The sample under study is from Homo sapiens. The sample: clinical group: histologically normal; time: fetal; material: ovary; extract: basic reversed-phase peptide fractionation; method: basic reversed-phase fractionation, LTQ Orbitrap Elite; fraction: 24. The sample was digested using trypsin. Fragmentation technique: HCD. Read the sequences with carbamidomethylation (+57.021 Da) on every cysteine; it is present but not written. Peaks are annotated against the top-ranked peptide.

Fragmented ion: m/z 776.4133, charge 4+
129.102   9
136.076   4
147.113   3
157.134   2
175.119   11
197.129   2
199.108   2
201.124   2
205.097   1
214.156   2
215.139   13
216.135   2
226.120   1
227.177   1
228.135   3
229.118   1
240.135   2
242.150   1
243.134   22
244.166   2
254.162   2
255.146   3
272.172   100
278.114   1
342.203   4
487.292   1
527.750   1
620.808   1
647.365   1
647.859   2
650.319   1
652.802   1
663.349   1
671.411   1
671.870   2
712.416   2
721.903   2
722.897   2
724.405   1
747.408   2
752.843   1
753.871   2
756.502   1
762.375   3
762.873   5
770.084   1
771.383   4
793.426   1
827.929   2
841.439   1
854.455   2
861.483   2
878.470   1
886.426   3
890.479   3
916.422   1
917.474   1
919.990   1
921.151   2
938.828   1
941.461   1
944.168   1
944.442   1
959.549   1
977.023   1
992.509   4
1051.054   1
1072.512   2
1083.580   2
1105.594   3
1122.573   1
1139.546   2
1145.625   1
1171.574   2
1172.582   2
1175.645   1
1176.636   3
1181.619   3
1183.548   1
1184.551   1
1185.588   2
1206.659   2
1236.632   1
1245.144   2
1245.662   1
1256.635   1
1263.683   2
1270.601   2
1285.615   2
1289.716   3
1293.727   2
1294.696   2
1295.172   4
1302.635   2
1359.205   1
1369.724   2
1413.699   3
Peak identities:
175.119 → y1+
272.172 → y2+
663.349 → y5+
890.479 → y7+
1105.594 → y9+
1206.659 → y10+
1263.683 → y11+
724.405 → y13++
854.455 → y22+++
243.134 → b2+
342.203 → b3+
1171.574 → b10+
1285.615 → b11+
1413.699 → b12+
771.383 → b13++
827.929 → b14++
919.990 → b16++
944.168 → b25+++
254.162 → y2-H2O+
255.146 → y2-NH3+
1245.662 → y11-H2O+
762.375 → b13-H2O++
762.873 → b13-NH3++
215.139 → a2+
201.124 → internal-EV-CO
214.156 → internal-QI-CO
216.135 → internal-SK
228.135 → internal-VQ
229.118 → internal-EV
242.150 → internal-QI
278.114 → internal-NY
136.076 → Y immonium
1172.582 → b10+ 13C
Peptide: LEVQATDREENKQIALGTSKLNYLDPR selected as M+1 [fairly high, 90%]
Formula: C133H221N39O46; Theoretical neutral mass: 3100.6153 Da